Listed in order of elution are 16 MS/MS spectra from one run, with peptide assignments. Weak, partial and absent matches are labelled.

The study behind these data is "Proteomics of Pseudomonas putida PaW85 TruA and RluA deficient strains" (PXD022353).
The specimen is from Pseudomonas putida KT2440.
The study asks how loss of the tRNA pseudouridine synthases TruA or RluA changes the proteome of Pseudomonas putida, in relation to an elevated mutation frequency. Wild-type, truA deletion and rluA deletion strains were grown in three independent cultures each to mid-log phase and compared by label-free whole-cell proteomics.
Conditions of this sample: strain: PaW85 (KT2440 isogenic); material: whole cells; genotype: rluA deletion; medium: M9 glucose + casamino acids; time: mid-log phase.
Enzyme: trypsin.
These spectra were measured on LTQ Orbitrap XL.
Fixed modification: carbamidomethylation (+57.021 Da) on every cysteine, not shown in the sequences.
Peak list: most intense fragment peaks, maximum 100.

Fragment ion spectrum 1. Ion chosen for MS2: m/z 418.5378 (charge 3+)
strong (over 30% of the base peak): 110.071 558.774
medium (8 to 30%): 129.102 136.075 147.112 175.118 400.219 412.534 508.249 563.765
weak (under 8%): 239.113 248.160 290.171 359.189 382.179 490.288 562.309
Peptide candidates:
- HTGSYETFRR	probable, 90%
Cleavages seen: 4 of 9
Protein's organism: Pseudomonas putida
Assignments: 110.071 [Imm-H], 558.774 [y9 2+], 412.534 [precursor-H2O 3+], 508.249 [y8 2+], 175.118 [y1], 136.075 [Imm-Y], 290.171 [y4 2+], 239.113 [b2], 562.309 [y4-NH3]

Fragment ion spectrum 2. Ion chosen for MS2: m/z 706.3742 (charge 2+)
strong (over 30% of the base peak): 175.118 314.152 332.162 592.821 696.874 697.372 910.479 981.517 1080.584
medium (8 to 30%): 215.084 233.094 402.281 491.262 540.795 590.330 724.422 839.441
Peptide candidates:
- MTVVAADGQHVKR	secure, 99%
Cleavages seen: 8 of 12
Protein's organism: Pseudomonas putida
Assignments: 981.517 [y9], 314.152 [b3-H2O], 910.479 [y8], 697.372 [precursor-H2O 2+], 175.118 [y1], 1080.584 [y10], 332.162 [b3], 215.084 [b2-H2O], 540.795 [y10 2+], 402.281 [y3], 724.422 [y6], 839.441 [y7], 590.330 [y11 2+], 233.094 [b2], 491.262 [y9 2+]

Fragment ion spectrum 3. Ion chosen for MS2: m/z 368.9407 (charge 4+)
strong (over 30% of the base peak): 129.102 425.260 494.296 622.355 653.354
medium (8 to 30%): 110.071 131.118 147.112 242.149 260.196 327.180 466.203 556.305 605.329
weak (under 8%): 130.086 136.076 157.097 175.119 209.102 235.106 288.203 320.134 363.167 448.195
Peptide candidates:
- GVEAHAGPTPMHLR	probable, 90%
Cleavages seen: 6 of 13
Assignments: 129.102 [a2], 653.354 [y5], 425.260 [y3], 110.071 [Imm-H], 327.180 [y5 2+], 556.305 [y4], 175.119 [y1], 209.102 [internal AH], 288.203 [y2], 157.097 [b2]

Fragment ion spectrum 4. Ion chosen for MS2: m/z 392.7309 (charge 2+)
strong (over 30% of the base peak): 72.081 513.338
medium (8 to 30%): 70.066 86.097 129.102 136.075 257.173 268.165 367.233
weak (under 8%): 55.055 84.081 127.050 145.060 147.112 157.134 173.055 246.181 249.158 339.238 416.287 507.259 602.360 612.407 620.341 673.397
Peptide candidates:
- GDVPGLVK	secure, 99%
Cleavages seen: 5 of 7
Protein's organism: Pseudomonas putida
Assignments: 72.081 [Imm-V], 513.338 [y5], 86.097 [Imm-L/I], 70.066 [Imm-P], 257.173 [y5 2+], 268.165 [internal PGL], 367.233 [internal VPGL], 129.102 [y1-H2O], 173.055 [b2], 147.112 [y1], 84.081 [Imm-K-NH3], 246.181 [y2], 612.407 [y6], 416.287 [y4], 145.060 [a2], 620.341 [b7-H2O]

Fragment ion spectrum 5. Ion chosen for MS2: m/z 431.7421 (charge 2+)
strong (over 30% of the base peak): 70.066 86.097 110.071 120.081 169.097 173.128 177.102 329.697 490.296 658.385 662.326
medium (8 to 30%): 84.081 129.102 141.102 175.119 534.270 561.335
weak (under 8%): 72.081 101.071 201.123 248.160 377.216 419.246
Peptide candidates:
- GFPAITTR	secure, 99%
Cleavages seen: 5 of 7
Protein's organism: Pseudomonas putida
Assignments: 329.697 [y6 2+], 70.066 [Imm-P], 120.081 [Imm-F], 86.097 [Imm-L/I], 177.102 [a2], 658.385 [y6], 169.097 [internal PA], 490.296 [y4], 561.335 [y5], 141.102 [internal PA-CO], 175.119 [y1], 377.216 [y3]

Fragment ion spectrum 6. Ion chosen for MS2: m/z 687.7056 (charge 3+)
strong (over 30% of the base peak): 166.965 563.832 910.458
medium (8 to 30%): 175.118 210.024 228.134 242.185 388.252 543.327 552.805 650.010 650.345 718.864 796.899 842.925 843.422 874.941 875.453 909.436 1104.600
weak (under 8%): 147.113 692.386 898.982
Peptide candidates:
- LKAGVMLEDGPAKFTDIQK	probable, 90%
Cleavages seen: 7 of 18
Protein's organism: Pseudomonas putida
Assignments: 910.458 [y17 2+], 242.185 [b2], 650.345 [y18 3+ isotope], 552.805 [y10 2+], 228.134 [internal AGV], 796.899 [y14 2+], 650.010 [y18 3+], 874.941 [y16 2+], 388.252 [y3], 1104.600 [y10], 147.113 [y1]

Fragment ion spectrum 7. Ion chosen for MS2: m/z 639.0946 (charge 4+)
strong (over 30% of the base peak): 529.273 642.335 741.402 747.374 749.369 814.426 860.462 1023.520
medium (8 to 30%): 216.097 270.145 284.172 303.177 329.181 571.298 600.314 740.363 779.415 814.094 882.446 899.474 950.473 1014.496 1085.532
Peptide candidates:
- LSQIVIHFKETPHYIFAPEQR	probable, 90%
Cleavages seen: 9 of 20
Protein's organism: Pseudomonas putida
Assignments: 747.374 [y6], 860.462 [y7], 814.426 [y20 3+ isotope], 529.273 [y4], 1023.520 [y8], 303.177 [y2], 814.094 [y20 3+], 329.181 [b3], 216.097 [internal SQ], 600.314 [y5], 950.473 [y15 2+]

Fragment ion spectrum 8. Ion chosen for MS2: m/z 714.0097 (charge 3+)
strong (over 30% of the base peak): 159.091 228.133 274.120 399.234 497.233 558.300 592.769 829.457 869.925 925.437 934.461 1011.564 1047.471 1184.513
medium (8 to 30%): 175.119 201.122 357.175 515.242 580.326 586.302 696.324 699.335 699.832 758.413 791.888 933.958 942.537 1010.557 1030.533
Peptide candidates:
- LCQGVEAVVHCAGAVGNWGR	probable, 90%
Cleavages seen: 6 of 19
Protein's organism: Pseudomonas putida
Assignments: 159.091 [Imm-W], 925.437 [y18-NH3 2+], 869.925 [y17 2+], 1047.471 [y10], 274.120 [b2], 934.461 [y18 2+ isotope], 592.769 [y11 2+], 933.958 [y18 2+], 515.242 [y4-NH3], 175.119 [y1], 791.888 [y15 2+]
Probably mixed in: LNEELASLPQWK [z=2] - 228.133 [b2], 357.175 [b3], 558.300 [y4], 758.413 [y6], 829.457 [y7], 942.537 [y8]

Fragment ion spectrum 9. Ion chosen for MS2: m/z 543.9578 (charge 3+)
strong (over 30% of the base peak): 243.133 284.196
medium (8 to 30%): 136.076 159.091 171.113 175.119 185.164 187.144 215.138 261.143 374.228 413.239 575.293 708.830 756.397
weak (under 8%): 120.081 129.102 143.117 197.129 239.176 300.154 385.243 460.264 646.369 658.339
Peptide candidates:
- KADTIELGNLDVWR	probable, 90%
Cleavages seen: 4 of 13
Protein's organism: Pseudomonas putida
Assignments: 175.119 [y1], 159.091 [Imm-W], 575.293 [y4], 658.339 [b6], 460.264 [y3]

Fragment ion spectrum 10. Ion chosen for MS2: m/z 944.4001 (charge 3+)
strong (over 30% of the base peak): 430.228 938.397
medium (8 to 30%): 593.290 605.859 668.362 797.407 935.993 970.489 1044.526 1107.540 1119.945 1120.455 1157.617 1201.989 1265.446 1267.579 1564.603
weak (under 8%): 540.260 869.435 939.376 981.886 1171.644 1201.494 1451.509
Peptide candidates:
- EDFEDRDDENWLCHTLYYPGEK	probable, 90%
Cleavages seen: 8 of 21
Protein's organism: Pseudomonas putida
Assignments: 430.228 [y4], 938.397 [precursor-H2O 3+], 1267.579 [y10], 1265.446 [b10], 1120.455 [b17 2+ isotope], 970.489 [y8], 1201.989 [b18 2+ isotope], 1119.945 [b17 2+], 1107.540 [y9], 593.290 [y5], 1564.603 [b12], 1451.509 [b11], 869.435 [y7], 981.886 [b15 2+], 1201.494 [b18 2+]

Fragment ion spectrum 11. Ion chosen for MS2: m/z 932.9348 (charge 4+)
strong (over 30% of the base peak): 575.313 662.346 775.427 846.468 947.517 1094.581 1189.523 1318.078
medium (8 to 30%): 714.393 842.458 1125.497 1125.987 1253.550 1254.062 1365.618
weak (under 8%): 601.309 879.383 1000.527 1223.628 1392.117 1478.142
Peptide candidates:
- MRELALQSANGSNSDDDRASMQQEFTALSGELTR	probable, 90%
Cleavages seen: 13 of 33
Protein's organism: Pseudomonas putida
Assignments: 662.346 [y6], 575.313 [y5], 775.427 [y7], 947.517 [y9], 846.468 [y8], 1094.581 [y10], 1189.523 [b22 2+], 1318.078 [b24 2+], 1254.062 [b23 2+ isotope], 714.393 [b6], 842.458 [b7], 1125.497 [b21 2+], 1253.550 [b23 2+], 601.309 [b5], 1000.527 [b9], 1223.628 [y11], 1392.117 [y26-NH3 2+]

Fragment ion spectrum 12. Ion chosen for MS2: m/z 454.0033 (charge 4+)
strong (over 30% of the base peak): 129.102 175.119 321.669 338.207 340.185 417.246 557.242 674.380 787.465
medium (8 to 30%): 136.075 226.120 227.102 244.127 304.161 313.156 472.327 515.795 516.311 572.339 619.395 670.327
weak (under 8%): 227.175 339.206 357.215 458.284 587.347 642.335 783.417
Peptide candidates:
- GNRDNLIDKLSAVLER	secure, 99%
Cleavages seen: 11 of 15
Protein's organism: Pseudomonas putida
Assignments: 417.246 [y3], 674.380 [y6], 175.119 [y1], 787.465 [y7], 557.242 [b5], 670.327 [b6], 515.795 [y9 2+], 304.161 [y2], 516.311 [y4], 244.127 [internal DK], 572.339 [y10 2+], 458.284 [y8 2+], 227.175 [internal LI], 357.215 [internal IDK], 783.417 [b7], 587.347 [y5], 642.335 [a6]

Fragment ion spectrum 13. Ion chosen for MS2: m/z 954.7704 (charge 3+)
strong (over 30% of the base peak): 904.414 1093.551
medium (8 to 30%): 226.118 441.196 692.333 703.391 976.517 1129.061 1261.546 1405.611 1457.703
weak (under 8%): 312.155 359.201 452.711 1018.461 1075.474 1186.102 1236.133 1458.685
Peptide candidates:
- MAMIDRNWGWGSPVDEIPDFGEPSR	probable, 90%
Cleavages seen: 7 of 24
Protein's organism: Pseudomonas putida
Assignments: 904.414 [y8], 1405.611 [b12], 1261.546 [b10], 692.333 [y6], 441.196 [internal PVDE], 1457.703 [y13], 452.711 [y8 2+], 312.155 [internal PVD], 359.201 [y3], 1018.461 [b8], 1075.474 [b9]

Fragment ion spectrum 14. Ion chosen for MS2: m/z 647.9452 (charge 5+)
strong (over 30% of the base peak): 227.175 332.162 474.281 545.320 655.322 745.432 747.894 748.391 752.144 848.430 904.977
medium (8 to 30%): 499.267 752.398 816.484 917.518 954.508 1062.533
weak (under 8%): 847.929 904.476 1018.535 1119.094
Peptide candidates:
- LVQDGPEEQLNQTDKTQPAILTASIALWR	uncertain, 60%
- another sequence or form	uncertain, 40%
Assignments: 545.320 [y4], 745.432 [y6], 474.281 [y3], 917.518 [y8], 816.484 [y7]

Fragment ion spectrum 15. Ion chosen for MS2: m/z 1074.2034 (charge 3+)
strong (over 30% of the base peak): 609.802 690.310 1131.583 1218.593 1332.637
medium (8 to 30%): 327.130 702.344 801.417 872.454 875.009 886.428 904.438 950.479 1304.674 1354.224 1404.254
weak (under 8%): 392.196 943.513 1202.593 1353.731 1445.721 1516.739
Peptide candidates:
- TLPNDTYVPFIQTDVAINPGNSGGPLFNMK	uncertain, 60%
- another sequence or form	uncertain, 40%
Assignments: 1218.593 [y12], 1332.637 [y13], 690.310 [internal PNDTYV], 609.802 [y12 2+], 904.438 [b8], 702.344 [internal PFIQTD], 327.130 [internal PND], 886.428 [b8-H2O], 950.479 [y9], 1445.721 [y14], 392.196 [y3]

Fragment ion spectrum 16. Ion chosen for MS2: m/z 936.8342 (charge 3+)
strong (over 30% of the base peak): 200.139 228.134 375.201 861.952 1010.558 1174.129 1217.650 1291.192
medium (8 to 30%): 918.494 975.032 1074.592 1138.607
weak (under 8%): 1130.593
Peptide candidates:
- NLFSAQQALIGDRLSQLTSEVNLYK	probable, 90%
Cleavages seen: 9 of 24
Protein's organism: Pseudomonas putida
Assignments: 200.139 [a2], 1217.650 [y22 2+], 1291.192 [y23 2+], 228.134 [b2], 375.201 [b3], 861.952 [y15 2+], 1010.558 [y18 2+], 1174.129 [y21 2+], 1138.607 [y20 2+], 918.494 [y16 2+], 1074.592 [y19 2+], 975.032 [y17 2+]